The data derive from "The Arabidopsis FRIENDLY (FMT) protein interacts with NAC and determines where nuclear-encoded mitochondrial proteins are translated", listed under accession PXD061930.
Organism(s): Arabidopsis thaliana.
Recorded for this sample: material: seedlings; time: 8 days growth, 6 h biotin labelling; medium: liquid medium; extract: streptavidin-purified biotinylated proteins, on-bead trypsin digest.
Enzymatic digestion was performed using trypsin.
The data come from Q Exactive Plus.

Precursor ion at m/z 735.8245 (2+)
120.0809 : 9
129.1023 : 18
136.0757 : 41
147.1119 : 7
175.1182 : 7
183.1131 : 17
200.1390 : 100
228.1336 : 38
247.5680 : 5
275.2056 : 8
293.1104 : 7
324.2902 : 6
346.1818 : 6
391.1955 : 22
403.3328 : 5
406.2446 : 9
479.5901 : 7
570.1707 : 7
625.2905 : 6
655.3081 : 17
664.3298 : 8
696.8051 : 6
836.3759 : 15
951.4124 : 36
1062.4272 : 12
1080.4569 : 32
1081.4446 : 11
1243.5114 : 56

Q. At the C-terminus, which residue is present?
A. Lysine [K].

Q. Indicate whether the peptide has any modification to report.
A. None to report.

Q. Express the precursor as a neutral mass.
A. 1469.634 Da, where the mass equals 2 times (m/z − 1.00728).

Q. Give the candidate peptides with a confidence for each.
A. {"NLYEDGDEEMKK": "99%"}

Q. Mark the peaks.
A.
m/z 129.1023: y1-H2O
m/z 136.0757: imm. Y
m/z 147.1119: y1
m/z 200.1390: a2
m/z 228.1336: b2
m/z 275.2056: y2
m/z 293.1104: internal YE
m/z 391.1955: b3
m/z 406.2446: y3
m/z 664.3298: y5
m/z 836.3759: y7
m/z 951.4124: y8
m/z 1062.4272: y9-H2O
m/z 1080.4569: y9
m/z 1243.5114: y10